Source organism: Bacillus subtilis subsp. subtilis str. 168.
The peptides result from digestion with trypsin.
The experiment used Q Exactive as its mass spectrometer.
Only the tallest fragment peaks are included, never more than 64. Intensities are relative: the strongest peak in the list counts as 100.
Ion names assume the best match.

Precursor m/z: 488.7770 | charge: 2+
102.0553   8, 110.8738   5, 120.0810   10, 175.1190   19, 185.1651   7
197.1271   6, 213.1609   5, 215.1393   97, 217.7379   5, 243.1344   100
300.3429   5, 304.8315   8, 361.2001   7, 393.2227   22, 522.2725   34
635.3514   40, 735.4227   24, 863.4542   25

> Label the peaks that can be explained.
E immonium at 102.0553; F immonium at 120.0810; y1 at 175.1190; internal-VL-CO at 185.1651; internal-VL at 213.1609; a2 at 215.1393; b2 at 243.1344; y3 at 393.2227; y4 at 522.2725; y5 at 635.3514; y7 at 863.4542

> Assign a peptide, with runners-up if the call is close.
LEVLEAFR (0.99)

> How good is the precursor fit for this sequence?
The error is +0.5 ppm relative to the theoretical m/z of 488.7767.